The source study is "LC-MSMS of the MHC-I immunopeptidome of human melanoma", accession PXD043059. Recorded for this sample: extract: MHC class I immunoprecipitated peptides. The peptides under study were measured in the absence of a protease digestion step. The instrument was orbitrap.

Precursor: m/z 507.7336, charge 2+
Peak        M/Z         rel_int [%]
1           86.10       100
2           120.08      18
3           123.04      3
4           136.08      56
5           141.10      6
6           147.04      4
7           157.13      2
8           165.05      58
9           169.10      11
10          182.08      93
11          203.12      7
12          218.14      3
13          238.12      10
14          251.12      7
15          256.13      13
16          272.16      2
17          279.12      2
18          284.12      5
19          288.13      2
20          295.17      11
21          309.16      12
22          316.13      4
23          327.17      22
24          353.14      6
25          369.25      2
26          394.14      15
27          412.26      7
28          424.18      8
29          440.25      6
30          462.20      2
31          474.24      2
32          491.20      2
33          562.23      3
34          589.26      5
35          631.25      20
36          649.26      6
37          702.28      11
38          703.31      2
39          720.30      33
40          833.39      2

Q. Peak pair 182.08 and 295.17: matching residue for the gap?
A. Measured gap 113.09 versus residue mass 113.08: a match to leucine or isoleucine (L/I).

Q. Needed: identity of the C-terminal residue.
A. Tyrosine (Y)

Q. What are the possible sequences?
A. FMDPASALY (confidence 99%)

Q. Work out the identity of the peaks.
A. 182.08 (y1 +Y), 295.17 (y2 +L), 279.12 (b2 +FM), 394.14 (b3 +D), 491.20 (b4 +P), 562.23 (b5 +A), 649.26 (b6 +S), 720.30 (b7 +A), 833.39 (b8 +L), 631.25 (b6-H2O), 702.28 (b7-H2O), 251.12 (a2), 141.10 (int PA-CO), 169.10 (int PA), 238.12 (int PAS-H2O), 256.13 (int PAS), 272.16 (int SAL), 284.12 (int DPA), 327.17 (int PASA), 440.25 (int PASAL), 86.10 (imm L/I), 120.08 (imm F), 136.08 (imm Y)

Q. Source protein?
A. Proteasome subunit beta type-4 (PSMB4, P28070), residues 31 to 39.

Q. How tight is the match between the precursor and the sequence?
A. The calculated m/z equals 507.7337; accordingly, the error equals -0.2 ppm.

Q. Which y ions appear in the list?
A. y1 and y2.

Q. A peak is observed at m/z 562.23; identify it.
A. The identity of the m/z 562.23 peak is b5: the first 5 residues (FMDPA), charge 1+.